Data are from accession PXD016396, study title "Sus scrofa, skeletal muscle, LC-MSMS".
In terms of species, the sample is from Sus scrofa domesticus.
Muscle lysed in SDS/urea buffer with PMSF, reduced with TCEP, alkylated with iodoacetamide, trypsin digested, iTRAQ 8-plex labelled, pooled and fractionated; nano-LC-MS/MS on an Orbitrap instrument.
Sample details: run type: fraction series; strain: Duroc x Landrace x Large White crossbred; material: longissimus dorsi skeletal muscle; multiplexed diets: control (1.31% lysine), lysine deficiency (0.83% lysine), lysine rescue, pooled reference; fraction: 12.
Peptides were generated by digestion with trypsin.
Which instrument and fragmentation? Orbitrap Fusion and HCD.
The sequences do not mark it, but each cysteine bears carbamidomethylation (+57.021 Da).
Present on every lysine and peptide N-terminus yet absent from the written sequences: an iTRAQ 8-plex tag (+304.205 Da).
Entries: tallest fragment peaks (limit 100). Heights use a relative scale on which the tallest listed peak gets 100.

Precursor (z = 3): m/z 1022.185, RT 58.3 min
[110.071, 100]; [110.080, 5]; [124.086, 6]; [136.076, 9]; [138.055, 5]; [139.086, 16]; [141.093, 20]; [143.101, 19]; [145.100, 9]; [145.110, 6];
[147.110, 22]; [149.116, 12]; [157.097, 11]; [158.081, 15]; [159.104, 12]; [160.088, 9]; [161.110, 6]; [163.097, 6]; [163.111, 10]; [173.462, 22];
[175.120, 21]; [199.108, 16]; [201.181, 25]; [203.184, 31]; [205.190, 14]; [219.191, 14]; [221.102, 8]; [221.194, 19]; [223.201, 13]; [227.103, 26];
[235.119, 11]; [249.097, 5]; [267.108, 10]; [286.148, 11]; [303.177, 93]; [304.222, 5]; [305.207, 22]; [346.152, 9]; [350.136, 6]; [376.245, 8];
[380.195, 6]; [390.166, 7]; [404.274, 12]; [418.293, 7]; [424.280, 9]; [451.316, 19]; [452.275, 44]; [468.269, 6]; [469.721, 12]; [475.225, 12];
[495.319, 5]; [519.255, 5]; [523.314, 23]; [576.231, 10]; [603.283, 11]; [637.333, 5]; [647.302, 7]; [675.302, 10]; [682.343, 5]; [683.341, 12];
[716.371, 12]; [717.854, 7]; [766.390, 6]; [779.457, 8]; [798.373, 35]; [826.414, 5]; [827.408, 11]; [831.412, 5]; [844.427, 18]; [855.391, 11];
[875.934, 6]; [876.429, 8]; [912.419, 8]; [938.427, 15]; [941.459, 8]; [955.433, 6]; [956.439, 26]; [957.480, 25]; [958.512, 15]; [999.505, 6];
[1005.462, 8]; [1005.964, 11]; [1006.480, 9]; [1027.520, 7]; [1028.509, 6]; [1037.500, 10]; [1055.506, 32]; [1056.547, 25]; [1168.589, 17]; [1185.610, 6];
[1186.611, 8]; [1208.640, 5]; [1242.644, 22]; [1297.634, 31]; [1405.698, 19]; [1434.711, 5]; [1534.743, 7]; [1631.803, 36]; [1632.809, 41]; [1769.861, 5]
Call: FACNGTVIEHPEYGEVIQLQGDQR - strong, 90%
Modified residues: only the fixed ones
Elemental formula: C126[13C]7H206N37[15N]O43S
Matched intensity: 43%
Cleavages seen: 14 of 23
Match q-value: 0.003
Precursor neutral mass: 3063.533 Da
Residues whose order the peaks leave open: N4-H10, E15-I17, G21-D22
Fragment annotation: imm H (110.071); imm Y (136.076); y1 (175.120); y2-NH3 (286.148); y2 (303.177); EYG internal (350.136); IEH internal (380.195); PEY internal (390.166); a1 (424.280); b1 (452.275); y4 (475.225); a2 (495.319); b2 (523.314); PEYGE internal (576.231); y5 (603.283); PEYGEV internal (675.302); b3 (683.341); y6 (716.371); y7-H2O (826.414); y7-NH3 (827.408); y7 (844.427); y15-H2O 2+ (875.934); y15-NH3 2+ (876.429); b6-NH3 (938.427); b7-NH3 (1037.500); y10-NH3 (1168.589); y10 (1185.610); y11 (1242.644); y12 (1405.698); y13 (1534.743); y14 (1631.803); y14 isotope (1632.809)